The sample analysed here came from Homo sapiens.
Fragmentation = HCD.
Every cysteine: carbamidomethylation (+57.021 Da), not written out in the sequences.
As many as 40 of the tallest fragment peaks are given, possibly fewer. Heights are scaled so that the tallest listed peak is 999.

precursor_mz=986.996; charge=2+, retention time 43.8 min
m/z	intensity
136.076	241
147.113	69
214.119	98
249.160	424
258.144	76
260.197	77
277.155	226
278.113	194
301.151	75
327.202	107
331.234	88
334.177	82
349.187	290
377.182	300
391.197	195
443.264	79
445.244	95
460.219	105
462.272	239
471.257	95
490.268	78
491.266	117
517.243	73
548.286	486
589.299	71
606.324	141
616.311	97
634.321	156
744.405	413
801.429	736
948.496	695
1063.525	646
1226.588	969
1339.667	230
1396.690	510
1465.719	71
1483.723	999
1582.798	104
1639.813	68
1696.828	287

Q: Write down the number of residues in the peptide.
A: It has 19 residues.

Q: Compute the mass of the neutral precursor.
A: (m/z − 1.00728) × 2 = 1971.977 Da.

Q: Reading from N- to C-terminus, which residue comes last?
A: Lysine, symbol K.

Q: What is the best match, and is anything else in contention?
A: IYGGVSGLYDFGPVGCALK
Match probability: 99%
Close rivals: none found

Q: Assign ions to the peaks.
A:
  1483.72 y14
  1226.59 y11
  801.43 y8
  948.50 y9
  1063.53 y10
  1396.69 y13
  548.29 y5
  249.16 a2
  744.41 y7
  377.18 internal YGGV
  1696.83 y17
  136.08 imm(Y)
  462.27 a5
  1339.67 y12
  277.16 b2
  391.20 b4
  278.11 internal YGG
  634.32 b7
  606.32 a7
  491.27 y4
  1582.80 y15
  214.12 internal GGV
  616.31 b7-H2O
  331.23 y3
  334.18 b3
  490.27 b5
  260.20 y2
  258.14 internal SGL
  301.15 internal GGVS
  1465.72 y14-H2O
  147.11 y1
  1639.81 y16

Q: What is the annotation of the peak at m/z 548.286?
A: The ion y5 accounts for m/z 548.286: the last 5 residues (GCALK), charge 1+.

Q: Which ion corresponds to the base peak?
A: You are looking at y14 at m/z 1483.723, which corresponds to the last 14 residues (SGLYDFGPVGCALK), charge 1+.

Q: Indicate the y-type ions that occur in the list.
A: y1, y2, y3, y4, y5, y7, y8, y9, y10, y11, y12, y13, y14, y15, y16 and y17.

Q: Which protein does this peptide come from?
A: Glycine--tRNA ligase (GARS1, P41250), residues 140 to 158.